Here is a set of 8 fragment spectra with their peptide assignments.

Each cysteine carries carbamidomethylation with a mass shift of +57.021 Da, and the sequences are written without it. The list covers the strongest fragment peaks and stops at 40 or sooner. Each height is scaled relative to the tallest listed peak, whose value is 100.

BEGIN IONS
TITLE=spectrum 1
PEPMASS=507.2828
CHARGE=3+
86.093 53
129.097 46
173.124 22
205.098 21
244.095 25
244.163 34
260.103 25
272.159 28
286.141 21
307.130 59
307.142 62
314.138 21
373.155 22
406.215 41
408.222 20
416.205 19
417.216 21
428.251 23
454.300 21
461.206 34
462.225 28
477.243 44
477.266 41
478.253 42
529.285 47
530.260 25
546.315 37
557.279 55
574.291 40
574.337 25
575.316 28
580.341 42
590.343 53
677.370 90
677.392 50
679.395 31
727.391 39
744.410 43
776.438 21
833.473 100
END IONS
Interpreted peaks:
  307.142 y2 +CK
  406.215 y3 +V
  477.243 y4 +A
  590.343 y5 +L
  677.370 y6 +S
  776.438 y7 +V
  833.473 y8 +G
  205.098 b2 +FG
  461.206 b5 +ANA
  574.291 b6 +I
  744.410 b8 +LG
  408.222 y8-H2O^2
  373.155 b4-NH3
  557.279 b6-NH3
  727.391 b8-NH3
Possible sequences:
  FGANAILGVSLAVCK (prob. 0.99)
Mods: only the fixed ones
Monoisotopic mass: 1518.8228 Da
Mass error: +2.5 ppm
Share of listed intensity explained: 46%
Residues whose order the peaks leave open: F1-G2, A3-A5, C14-K15

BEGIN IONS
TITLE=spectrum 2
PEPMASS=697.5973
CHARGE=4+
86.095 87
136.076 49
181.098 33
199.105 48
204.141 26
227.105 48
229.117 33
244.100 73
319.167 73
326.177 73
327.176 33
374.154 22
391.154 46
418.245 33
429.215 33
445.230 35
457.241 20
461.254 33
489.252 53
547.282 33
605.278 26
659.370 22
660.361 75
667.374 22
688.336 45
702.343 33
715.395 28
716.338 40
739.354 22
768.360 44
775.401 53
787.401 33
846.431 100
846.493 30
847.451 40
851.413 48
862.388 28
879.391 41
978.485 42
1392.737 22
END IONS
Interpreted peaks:
  319.167 y3 +DGK
  547.282 y5 +EV
  660.361 y6 +I
  775.401 y7 +D
  846.431 y8 +A
  244.100 b2 +DQ
  391.154 b3 +F
  716.338 b6 +PEV
  879.391 b7 +Y
  978.485 b8 +V
  862.388 b7-NH3
  688.336 a6
  326.177 internal PEV
  86.095 imm. L/I
  136.076 imm. Y
Possible sequences:
  DQFPEVYVPTVFENYIADIEVDGK (prob. 0.90)
Mods: none
Monoisotopic mass: 2786.3327 Da
Mass error: +9.8 ppm
Share of listed intensity explained: 51%
Protein's organism: Homo sapiens
Residues whose order the peaks leave open: D1-Q2, P4-V6, P9-I16, E20-V21, D22-K24

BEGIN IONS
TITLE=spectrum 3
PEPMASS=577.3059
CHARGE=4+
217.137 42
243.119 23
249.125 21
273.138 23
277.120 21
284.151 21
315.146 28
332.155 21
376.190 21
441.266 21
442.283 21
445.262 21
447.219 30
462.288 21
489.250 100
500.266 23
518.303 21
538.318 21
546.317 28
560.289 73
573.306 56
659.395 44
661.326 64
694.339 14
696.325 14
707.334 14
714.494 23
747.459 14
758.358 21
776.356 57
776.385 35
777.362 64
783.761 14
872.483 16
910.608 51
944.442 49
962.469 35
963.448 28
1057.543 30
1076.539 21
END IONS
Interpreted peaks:
  489.250 y4
  560.289 y5 +A
  661.326 y6 +T
  776.356 y7 +D
  277.120 b2 +FE
  376.190 b3 +V
  758.358 y7-H2O
  944.442 y8-H2O
  249.125 a2
  573.306 internal PFSLQ
Possible sequences:
  FEVLGIPFSLQLWDTAGQER (prob. 0.90)
Mods: none
Monoisotopic mass: 2305.1743 Da
Mass error: +8.8 ppm
Share of listed intensity explained: 38%
Protein's organism: Homo sapiens
Residues whose order the peaks leave open: F1-E2, L4-W13, G17-R20

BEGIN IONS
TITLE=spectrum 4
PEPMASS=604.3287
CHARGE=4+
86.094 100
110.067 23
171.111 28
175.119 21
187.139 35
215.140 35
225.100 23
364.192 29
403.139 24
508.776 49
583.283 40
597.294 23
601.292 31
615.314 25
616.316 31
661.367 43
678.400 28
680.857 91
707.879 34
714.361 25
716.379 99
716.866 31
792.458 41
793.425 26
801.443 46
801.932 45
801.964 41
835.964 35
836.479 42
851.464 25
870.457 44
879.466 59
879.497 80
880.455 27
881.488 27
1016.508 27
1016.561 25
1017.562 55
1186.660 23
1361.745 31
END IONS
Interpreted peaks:
  175.119 y1 +R
  678.400 y6
  879.466 y8 +SN
  1016.508 y9 +H
  508.776 y9^2
  680.857 y13^2
  716.379 y14^2 +A
  215.140 b2 +IT
  714.361 b7
  870.457 b9 +VG
  661.367 y6-NH3
  597.294 b6-H2O
  225.100 internal HS
  86.094 imm. L/I
Possible sequences:
  ITEGDVVVGIASSGLHSNGFSLVR (prob. 0.90)
Mods: none
Monoisotopic mass: 2413.2601 Da
Mass error: +10.6 ppm
Share of listed intensity explained: 43%
Protein's organism: Homo sapiens
Residues whose order the peaks leave open: I1-T2, E3-V7, V8-G9, S12-L15, S17-N18, G19-V23

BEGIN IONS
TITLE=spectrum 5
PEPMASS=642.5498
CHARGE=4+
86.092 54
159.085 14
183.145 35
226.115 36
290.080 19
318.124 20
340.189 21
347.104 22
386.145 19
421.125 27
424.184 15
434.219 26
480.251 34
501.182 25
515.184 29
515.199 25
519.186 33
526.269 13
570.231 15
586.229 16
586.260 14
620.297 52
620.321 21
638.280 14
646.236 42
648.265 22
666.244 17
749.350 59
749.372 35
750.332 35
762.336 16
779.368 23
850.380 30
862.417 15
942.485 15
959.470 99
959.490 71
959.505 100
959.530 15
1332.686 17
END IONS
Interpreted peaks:
  434.219 y3 +VCR
  620.297 y4 +W
  749.350 y5 +E
  862.417 y6 +I
  959.470 y7 +P
  480.251 y7^2
  347.104 b3 +CGE
  519.186 b5 +TA
  666.244 b6 +F
  850.380 b8 +IA
  318.124 y2-NH3
  501.182 b5-H2O
  638.280 precursor-NH3^4
  340.189 internal PIE
  421.125 internal CEM
  526.269 internal PIEW
  646.236 internal PQCEM
Possible sequences:
  CGETAFIAPQCEMIPIEWVCR (prob. 0.90)
Mods: only the fixed ones
Monoisotopic mass: 2566.1477 Da
Mass error: +8.7 ppm
Share of listed intensity explained: 45%
Protein's organism: Homo sapiens
Residues whose order the peaks leave open: C1-E3, T4-A5, I7-A8, P9-I14, V19-R21

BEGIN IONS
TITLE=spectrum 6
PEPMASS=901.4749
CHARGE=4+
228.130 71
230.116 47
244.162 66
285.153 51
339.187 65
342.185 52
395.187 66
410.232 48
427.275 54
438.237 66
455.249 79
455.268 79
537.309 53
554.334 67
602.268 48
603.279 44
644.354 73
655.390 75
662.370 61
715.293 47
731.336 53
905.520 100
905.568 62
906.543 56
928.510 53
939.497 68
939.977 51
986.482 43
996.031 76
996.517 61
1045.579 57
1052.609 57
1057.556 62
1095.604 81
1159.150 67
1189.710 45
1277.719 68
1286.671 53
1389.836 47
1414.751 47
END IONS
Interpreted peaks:
  244.162 y2 +PK
  905.520 y8
  1052.609 y9 +F
  939.497 y16^2
  996.031 y17^2 +L
  1045.579 y18^2 +V
  228.130 b3 +AVG
  342.185 b4 +N
  455.268 b5 +I
  554.334 b6 +V
  655.390 b7 +T
  438.237 b5-NH3
  537.309 b6-NH3
  662.370 internal PNLLSH
Possible sequences:
  AVGNIVTGTDEQTQVVLNCDVLSHFPNLLSHPK (prob. 0.90)
Mods: only the fixed ones
Monoisotopic mass: 3601.8199 Da
Mass error: +14.0 ppm
Share of listed intensity explained: 39%
Protein's organism: Homo sapiens
Residues whose order the peaks leave open: A1-G3, G8-V15, N18-H24, P26-H31, P32-K33

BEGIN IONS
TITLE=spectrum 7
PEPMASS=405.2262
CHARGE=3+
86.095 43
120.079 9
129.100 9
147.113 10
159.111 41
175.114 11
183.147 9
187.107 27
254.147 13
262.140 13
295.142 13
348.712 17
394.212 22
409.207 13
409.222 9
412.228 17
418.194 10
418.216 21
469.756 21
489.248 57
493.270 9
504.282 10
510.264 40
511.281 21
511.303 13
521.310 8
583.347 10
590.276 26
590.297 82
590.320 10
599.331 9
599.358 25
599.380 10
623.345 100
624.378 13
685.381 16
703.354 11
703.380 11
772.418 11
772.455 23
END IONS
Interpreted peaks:
  418.216 y3 +QDR
  489.248 y4 +A
  590.297 y5 +T
  703.380 y6 +L
  187.107 b2 +VS
  412.228 b5 +APG
  511.303 b6 +V
  624.378 b7 +L
  685.381 y6-H2O
  469.756 y9-H2O^2
  394.212 b5-H2O
  159.111 a2
  86.095 imm. L/I
Possible sequences:
  VSAPGVLTAQDR (prob. 0.90)
Mods: none
Monoisotopic mass: 1212.6463 Da
Mass error: +8.7 ppm
Share of listed intensity explained: 45%
Protein's organism: Homo sapiens
Residues whose order the peaks leave open: V1-S2, A3-G5, Q10-R12

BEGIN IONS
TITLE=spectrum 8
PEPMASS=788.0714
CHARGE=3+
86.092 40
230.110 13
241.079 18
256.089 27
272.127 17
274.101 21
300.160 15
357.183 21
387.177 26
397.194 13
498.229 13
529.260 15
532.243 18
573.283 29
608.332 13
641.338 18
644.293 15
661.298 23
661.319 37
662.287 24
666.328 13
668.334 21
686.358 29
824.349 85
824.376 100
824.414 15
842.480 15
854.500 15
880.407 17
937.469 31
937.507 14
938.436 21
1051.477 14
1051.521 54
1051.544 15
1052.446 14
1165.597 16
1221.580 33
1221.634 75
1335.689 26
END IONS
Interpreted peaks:
  532.243 y4
  661.298 y5 +E
  824.349 y6 +Y
  1051.477 y8 +NI
  1221.580 y10 +GL
  274.101 b3 +GSE
  686.358 b6 +LWL
  256.089 b3-H2O
  668.334 b6-H2O
  824.414 b8-H2O
Possible sequences:
  GSELWLGVDALGLNIYEQNDR (prob. 0.90)
Mods: none
Monoisotopic mass: 2361.1601 Da
Mass error: +13.7 ppm
Share of listed intensity explained: 27%
Protein's organism: Homo sapiens
Residues whose order the peaks leave open: G1-E3, L4-L6, G7-L11, G12-L13, N14-I15, Q18-R21

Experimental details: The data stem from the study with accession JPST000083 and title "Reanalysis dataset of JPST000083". The sample was obtained from Homo sapiens. iPSC protein digest analysed without prefractionation on a two-meter monolithic silica C18 capillary column coupled to a TripleTOF 5600; data searched with ProteinPilot, X!Tandem and Comet against UniProt/Swiss-Prot human. The protease used was trypsin. The experiment used TripleTOF 5600 as its mass spectrometer.